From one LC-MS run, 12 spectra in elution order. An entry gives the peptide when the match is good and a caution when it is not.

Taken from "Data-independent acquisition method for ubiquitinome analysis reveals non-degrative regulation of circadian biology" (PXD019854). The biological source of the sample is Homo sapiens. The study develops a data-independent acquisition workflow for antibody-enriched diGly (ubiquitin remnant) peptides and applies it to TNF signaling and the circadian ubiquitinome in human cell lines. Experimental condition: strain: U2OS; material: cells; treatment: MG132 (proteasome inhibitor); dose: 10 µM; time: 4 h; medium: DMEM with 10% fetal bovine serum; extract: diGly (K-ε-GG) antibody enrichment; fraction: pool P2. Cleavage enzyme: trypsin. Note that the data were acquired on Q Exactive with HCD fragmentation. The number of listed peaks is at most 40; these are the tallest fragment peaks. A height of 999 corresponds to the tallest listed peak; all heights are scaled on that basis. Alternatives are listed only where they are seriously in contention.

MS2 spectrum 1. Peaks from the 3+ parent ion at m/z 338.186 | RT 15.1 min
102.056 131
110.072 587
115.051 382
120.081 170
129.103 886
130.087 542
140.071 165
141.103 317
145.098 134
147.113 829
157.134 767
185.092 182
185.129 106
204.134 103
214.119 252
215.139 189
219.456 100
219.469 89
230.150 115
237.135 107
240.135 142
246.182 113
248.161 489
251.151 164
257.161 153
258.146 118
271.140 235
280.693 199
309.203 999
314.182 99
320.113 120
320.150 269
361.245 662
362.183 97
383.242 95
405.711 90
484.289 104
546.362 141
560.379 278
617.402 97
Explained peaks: 147.113 = y1 +K, 246.182 = y2 +V, 383.242 = y3 +H, 484.289 = y4 +T, 185.129 = b2 +AL, 129.103 = y1-18, 130.087 = y1-17, 405.711 = y7-18(2+), 157.134 = a2, 102.056 = E immonium, 110.072 = H immonium
Peptide: ALETNTHVK, probability 80% or anything else, probability 20%

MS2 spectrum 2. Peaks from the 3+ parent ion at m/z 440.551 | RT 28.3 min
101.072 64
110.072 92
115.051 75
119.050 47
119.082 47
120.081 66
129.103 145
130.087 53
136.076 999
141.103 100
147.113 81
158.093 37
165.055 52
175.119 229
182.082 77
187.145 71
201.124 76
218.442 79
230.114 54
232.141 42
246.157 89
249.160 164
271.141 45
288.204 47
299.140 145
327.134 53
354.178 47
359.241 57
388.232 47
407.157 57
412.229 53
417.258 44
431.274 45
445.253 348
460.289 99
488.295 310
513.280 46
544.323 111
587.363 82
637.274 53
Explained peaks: 175.119 = y1 +R, 417.258 = y2 +K[GG], 488.295 = y3 +A, 587.363 = y4 +V, 327.134 = b2 +YY, 158.093 = y1-17, 299.140 = a2, 407.157 = YEN internal, 136.076 = Y immonium
Peptide: YYENYVAK[GG]R, probability 85% or anything else, probability 15%
Elemental formula: C60H86N16O18; Backbone bonds with an ion: 5 of 8

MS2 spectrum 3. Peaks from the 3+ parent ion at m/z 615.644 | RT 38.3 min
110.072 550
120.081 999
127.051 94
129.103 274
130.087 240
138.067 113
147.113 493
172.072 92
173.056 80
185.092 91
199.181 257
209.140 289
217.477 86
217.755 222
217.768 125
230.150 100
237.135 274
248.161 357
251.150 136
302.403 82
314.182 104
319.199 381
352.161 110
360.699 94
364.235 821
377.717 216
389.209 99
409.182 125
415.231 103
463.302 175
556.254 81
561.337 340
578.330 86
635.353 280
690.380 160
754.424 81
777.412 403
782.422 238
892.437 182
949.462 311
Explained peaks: nothing assigned
Peptide: no reliable match

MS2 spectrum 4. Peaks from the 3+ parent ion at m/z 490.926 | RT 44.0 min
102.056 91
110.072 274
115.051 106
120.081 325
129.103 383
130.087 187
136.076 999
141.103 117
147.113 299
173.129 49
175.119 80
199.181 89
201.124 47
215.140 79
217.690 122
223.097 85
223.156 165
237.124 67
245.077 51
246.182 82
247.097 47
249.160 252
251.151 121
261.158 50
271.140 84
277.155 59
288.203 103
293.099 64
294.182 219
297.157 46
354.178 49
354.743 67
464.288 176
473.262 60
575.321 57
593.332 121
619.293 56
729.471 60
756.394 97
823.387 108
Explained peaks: 147.113 = y1 +K, 294.182 = y2 +F, 464.288 = y4 +GI, 593.332 = y5 +E, 756.394 = y6 +Y, 129.103 = y1-18, 130.087 = y1-17, 277.155 = y2-17, 575.321 = y5-18, 102.056 = E immonium, 120.081 = F immonium, 136.076 = Y immonium
Peptide: VK[GG]NGTTYEGIFK, probability 90%
Elemental formula: C66H103N17O21; Backbone bonds with an ion: 5 of 11

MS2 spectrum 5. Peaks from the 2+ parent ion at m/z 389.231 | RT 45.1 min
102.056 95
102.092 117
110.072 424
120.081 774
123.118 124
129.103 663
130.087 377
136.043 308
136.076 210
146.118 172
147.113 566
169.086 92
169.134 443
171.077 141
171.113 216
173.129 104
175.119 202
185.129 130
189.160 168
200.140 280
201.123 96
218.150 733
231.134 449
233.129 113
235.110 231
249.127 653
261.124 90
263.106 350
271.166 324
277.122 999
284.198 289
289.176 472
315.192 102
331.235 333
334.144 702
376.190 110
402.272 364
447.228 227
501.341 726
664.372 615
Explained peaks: 147.113 = y1 +K, 218.150 = y2 +A, 331.235 = y3 +L, 501.341 = y5 +GI, 277.122 = b2 +EF, 334.144 = b3 +G, 447.228 = b4 +I, 129.103 = y1-18, 130.087 = y1-17, 200.140 = y2-18, 201.123 = y2-17, 102.056 = a1, 249.127 = a2, 171.113 = GI internal, 185.129 = LA internal, 284.198 = GIL internal, 120.081 = F immonium
Peptide: EFGILAK, probability 80% or anything else, probability 20%

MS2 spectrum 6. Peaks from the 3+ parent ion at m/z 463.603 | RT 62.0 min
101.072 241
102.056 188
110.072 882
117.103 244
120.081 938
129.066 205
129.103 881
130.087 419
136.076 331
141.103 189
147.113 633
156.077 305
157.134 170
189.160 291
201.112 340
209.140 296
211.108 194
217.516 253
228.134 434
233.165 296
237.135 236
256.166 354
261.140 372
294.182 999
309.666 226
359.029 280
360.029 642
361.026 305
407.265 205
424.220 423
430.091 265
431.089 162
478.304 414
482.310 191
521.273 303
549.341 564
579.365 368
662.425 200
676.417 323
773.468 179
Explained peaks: 147.113 = y1 +K, 294.182 = y2 +F, 407.265 = y3 +I, 478.304 = y4 +A, 549.341 = y5 +A, 662.425 = y6 +L, 228.134 = b2 +VQ, 129.103 = y1-18, 130.087 = y1-17, 211.108 = b2-17, 256.166 = LAA internal, 101.072 = Q immonium, 102.056 = E immonium, 120.081 = F immonium
Peptide: VQK[GG]EQLAAIFK, probability 99%
Elemental formula: C63H105N17O18; Backbone bonds with an ion: 7 of 10
Further peaks fit a co-eluting peptide: TPAGPPPPPPPPLR, 3+, precursor 464.27. Ions: 424.220 = b5, 482.310 = y4, 521.273 = b6, 579.365 = y5, 676.417 = y6, 773.468 = y7

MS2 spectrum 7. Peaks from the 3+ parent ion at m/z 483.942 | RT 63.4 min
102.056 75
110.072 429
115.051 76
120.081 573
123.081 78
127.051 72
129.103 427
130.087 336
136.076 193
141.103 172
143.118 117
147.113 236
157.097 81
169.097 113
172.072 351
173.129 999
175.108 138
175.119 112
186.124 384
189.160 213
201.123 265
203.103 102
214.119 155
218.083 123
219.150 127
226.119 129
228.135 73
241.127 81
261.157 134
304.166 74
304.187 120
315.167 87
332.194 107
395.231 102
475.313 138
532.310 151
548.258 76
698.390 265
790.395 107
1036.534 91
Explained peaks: 147.113 = y1 +K, 261.157 = y2 +N, 332.194 = y3 +A, 532.310 = y5 +SL, 203.103 = b2 +TT, 129.103 = y1-18, 130.087 = y1-17, 315.167 = y3-17, 175.108 = a2, 120.081 = F immonium
Peptide: TTVNK[GG]FLSLANK, probability 90%
Elemental formula: C64H108N18O20; Backbone bonds with an ion: 5 of 11

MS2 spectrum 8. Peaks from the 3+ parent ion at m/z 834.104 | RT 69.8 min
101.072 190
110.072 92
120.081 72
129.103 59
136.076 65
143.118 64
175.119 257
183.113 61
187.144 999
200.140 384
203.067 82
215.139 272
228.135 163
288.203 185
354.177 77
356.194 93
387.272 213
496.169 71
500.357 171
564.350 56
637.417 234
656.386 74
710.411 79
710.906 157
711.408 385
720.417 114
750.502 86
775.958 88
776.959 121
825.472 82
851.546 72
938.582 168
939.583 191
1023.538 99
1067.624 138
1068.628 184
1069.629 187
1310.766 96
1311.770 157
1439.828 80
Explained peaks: nothing assigned
Peptide: no peptide assigned

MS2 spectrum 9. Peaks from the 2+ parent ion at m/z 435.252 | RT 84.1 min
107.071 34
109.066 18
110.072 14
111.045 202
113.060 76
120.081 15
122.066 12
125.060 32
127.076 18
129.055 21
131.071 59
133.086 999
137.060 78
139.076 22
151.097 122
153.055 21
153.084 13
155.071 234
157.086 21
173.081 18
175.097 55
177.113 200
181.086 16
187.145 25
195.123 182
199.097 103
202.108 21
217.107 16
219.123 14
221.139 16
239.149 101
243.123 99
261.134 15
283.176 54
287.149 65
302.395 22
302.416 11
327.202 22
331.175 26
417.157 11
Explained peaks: nothing assigned
Peptide: no confident match

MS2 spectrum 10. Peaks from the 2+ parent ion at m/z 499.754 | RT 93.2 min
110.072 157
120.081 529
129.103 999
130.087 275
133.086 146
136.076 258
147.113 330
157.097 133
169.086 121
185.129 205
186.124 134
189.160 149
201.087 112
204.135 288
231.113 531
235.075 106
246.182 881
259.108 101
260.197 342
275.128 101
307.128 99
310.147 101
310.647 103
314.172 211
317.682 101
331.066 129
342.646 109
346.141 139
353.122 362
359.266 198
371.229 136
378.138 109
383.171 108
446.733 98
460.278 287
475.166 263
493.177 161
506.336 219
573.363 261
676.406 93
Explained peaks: nothing assigned
Peptide: none found

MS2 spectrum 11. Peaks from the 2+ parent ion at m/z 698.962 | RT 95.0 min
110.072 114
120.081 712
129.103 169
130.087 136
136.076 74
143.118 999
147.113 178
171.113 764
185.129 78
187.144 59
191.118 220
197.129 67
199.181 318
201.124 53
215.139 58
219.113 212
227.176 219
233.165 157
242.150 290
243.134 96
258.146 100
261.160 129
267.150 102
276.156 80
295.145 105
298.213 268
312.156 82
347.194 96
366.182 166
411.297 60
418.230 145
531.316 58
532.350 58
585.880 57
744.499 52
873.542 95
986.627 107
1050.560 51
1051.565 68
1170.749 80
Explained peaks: nothing assigned
Peptide: no confident match

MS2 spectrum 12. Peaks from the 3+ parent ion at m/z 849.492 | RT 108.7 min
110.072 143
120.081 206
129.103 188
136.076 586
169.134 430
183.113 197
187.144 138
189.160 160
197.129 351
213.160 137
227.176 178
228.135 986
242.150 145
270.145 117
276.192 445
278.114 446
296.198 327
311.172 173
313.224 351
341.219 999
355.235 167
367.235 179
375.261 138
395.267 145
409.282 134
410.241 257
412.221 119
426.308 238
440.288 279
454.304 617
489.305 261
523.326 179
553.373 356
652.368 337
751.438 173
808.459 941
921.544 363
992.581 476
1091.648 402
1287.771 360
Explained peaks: nothing assigned
Peptide: no confident match